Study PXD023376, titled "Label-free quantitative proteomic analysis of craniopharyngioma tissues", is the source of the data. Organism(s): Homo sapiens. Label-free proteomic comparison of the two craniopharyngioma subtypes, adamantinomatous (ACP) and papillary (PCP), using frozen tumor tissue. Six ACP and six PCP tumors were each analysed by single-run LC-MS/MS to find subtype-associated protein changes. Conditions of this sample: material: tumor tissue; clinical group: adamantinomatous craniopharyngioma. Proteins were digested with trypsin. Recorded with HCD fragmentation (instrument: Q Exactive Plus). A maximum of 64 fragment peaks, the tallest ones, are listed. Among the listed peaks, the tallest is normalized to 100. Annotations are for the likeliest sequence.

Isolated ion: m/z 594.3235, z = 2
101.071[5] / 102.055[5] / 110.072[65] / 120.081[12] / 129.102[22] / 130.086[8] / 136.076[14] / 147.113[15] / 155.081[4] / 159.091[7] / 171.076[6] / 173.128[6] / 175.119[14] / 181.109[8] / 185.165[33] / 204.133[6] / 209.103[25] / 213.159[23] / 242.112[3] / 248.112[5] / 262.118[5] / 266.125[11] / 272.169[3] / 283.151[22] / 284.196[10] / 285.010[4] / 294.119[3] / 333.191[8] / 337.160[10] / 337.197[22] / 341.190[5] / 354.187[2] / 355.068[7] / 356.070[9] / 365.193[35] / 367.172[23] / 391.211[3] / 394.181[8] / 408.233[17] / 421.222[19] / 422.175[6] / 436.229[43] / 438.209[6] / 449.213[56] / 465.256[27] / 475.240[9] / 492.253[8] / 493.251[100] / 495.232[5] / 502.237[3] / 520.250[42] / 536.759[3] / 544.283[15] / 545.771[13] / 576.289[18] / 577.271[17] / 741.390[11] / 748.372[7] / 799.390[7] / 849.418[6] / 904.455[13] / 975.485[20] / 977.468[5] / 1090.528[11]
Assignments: {"imm E": 102.055, "imm H": 110.072, "y(1)-H2O": 129.102, "y(1)-NH3": 130.086, "imm Y": 136.076, "y(1)": 147.113, "a(2)": 185.165, "y(2)": 204.133, "b(2)": 213.159, "b(3)": 284.196, "y(3)": 341.190, "GLHG internal": 365.193, "y(7)": 741.390, "y(8)": 904.455, "y(9)": 975.485}
Peptide call: VLAYTEGLHGK
P(correct): 0.99
Formula: C54H86N14O16
Calculated mass: 1186.6346 Da
Mass error: -1.8 ppm
Explained intensity: 30%
Taxon: Homo sapiens
Residues whose order the peaks leave open: V1-L2, T5-L8